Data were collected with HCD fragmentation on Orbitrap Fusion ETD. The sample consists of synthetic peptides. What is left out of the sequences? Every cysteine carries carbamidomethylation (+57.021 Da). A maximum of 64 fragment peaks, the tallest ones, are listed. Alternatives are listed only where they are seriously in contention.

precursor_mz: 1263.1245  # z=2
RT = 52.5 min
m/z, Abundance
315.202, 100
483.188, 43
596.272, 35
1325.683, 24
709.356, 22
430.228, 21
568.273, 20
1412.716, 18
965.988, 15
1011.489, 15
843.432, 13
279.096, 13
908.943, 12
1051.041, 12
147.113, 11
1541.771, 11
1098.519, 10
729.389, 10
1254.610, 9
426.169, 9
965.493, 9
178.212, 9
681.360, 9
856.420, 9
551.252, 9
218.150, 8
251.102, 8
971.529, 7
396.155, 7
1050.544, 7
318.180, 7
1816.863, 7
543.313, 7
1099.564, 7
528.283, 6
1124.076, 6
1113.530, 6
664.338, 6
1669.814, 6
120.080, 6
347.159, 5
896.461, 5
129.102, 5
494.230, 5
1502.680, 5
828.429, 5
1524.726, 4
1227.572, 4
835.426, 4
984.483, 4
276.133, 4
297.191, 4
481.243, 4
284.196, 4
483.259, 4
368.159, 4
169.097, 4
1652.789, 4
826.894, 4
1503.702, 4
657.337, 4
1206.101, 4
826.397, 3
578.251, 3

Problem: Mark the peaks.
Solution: 147.113 -> y1, 218.150 -> y2, 315.202 -> y3, 430.228 -> y4, 543.313 -> y5, 729.389 -> y6, 843.432 -> y7, 971.529 -> y8, 1325.683 -> y11, 1412.716 -> y12, 1541.771 -> y13, 1669.814 -> y14, 1816.863 -> y15, 908.943 -> y15^2, 965.493 -> y16^2, 1050.544 -> y18^2, 1124.076 -> y19^2, 279.096 -> b2, 426.169 -> b3, 483.188 -> b4, 596.272 -> b5, 709.356 -> b6, 856.420 -> b7, 984.483 -> b8, 1113.530 -> b9, 129.102 -> y1-18, 297.191 -> y3-18, 826.397 -> y7-17, 1524.726 -> y13-17, 1652.789 -> y14-17, 826.894 -> y14-17^2, 578.251 -> b5-18, 251.102 -> a2, 568.273 -> a5, 681.360 -> a6, 828.429 -> a7, 1254.610 -> p-17^2, 169.097 -> int. PA, 276.133 -> int. FQ, 284.196 -> int. GLL, 318.180 -> int. FGL, 368.159 -> int. YFG, 481.243 -> int. YFGL, 483.259 -> int. PEQK, 120.080 -> imm(F), 965.988 -> y16^2 13C, 1051.041 -> y18^2 13C

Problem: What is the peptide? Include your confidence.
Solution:
  DYFGLLFQESPEQKNWLDPAK: high, 99%

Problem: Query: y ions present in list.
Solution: y1, y2, y3, y4, y5, y6, y7, y8, y11, y12, y13, y14, y15, y16, y18 and y19.